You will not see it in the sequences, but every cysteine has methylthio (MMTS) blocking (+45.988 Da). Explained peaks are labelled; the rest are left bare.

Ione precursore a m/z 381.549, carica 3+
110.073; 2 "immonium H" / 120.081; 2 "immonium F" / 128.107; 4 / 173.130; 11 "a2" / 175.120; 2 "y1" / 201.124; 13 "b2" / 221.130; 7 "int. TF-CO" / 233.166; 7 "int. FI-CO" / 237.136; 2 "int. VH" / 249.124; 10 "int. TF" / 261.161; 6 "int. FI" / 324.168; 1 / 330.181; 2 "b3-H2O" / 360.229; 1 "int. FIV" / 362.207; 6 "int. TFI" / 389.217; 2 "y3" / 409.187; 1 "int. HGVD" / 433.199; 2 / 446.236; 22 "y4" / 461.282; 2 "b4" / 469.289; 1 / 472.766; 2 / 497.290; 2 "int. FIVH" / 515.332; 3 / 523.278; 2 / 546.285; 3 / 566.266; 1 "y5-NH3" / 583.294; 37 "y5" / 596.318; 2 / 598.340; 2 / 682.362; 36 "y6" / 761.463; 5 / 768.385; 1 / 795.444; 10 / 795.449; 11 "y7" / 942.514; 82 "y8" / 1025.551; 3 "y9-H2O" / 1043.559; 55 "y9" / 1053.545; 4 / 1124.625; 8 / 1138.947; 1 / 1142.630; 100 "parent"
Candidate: VTFIVHGVDR
Confidence in the match: secure, 99%
Could also be: nothing close
PTMs: none; Organism: Trypanosoma brucei; Measured neutral mass: 1141.625 Da

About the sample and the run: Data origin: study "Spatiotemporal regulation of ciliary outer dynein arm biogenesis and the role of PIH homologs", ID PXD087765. Taxonomy: Trypanosoma brucei. The sample: genotype: PIH1D1 RNAi knockdown. Protease: trypsin. Instrument for these spectra: TripleTOF 5600.